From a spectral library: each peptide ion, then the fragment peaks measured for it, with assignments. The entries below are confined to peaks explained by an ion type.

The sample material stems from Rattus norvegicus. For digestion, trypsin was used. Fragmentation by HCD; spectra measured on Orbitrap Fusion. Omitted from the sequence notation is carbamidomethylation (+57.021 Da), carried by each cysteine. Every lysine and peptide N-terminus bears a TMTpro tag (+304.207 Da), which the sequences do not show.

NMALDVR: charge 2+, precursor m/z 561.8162
158.092 <37> (y1-NH3) / 175.119 <211> (y1) / 257.160 <71> (y2-NH3) / 274.187 <1000> (y2) / 305.214 <32> (whole tag) / 372.187 <12> (y3-NH3) / 389.214 <12> (y3) / 419.257 <68> (b1) /
522.302 <17> (a2) / 550.297 <73> (b2) / 593.339 <11> (a3) / 621.334 <76> (b3) / 734.418 <27> (b4) / 849.445 <147> (b5)
Certainty: confident, 99%